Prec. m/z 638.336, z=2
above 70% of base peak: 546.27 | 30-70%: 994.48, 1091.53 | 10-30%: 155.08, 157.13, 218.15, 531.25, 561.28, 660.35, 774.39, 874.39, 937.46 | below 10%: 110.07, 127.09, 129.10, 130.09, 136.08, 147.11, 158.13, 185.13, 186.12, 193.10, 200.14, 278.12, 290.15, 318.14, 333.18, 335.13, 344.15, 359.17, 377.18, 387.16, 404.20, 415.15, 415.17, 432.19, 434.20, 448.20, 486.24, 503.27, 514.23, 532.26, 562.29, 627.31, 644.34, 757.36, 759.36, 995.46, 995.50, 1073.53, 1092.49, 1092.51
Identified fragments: 147.11 is y1 +K; 218.15 is y2 +A; 333.18 is y3 +D; 448.20 is y4 +D; 561.28 is y5 +I; 660.35 is y6 +V; 774.39 is y7 +N; 937.46 is y8 +Y; 994.48 is y9 +G; 1091.53 is y10 +P; 546.27 is y10^2; 185.13 is b2 +AI; 129.10 is y1-H2O; 130.09 is y1-NH3; 200.14 is y2-H2O; 757.36 is y7-NH3; 1073.53 is y10-H2O; 157.13 is a2; 127.09 is internal PG-CO; 155.08 is internal PG; 318.14 is internal PGY; 335.13 is internal GYN; 432.19 is internal PGYN; 434.20 is internal GYNV; 644.34 is internal PGYNVI; 136.08 is imm Y
First choice: AIPGYNVIDDAK, 0.99
Elemental formula: C57H90N14O19
Calculated mass: 1274.6507 Da
Share of listed intensity explained: 82%
Cleavages seen: 10 of 11
Measured neutral mass: 1274.657 Da

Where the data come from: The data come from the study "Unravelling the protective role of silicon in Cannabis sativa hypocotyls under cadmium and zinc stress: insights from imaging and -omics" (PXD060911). Material from Cannabis sativa was analysed. About 50 mg hypocotyl lysed (PreOmics iST), homogenized, sequentially extracted into 3 cell wall protein fractions, Bradford quantified, 50 µg digested (iST); nanoLC (Eksigent NanoLC-425) coupled to TripleTOF 6600+. The protease used was trypsin. The mass spectrometer used was TripleTOF 6600, with CID as the fragmentation method.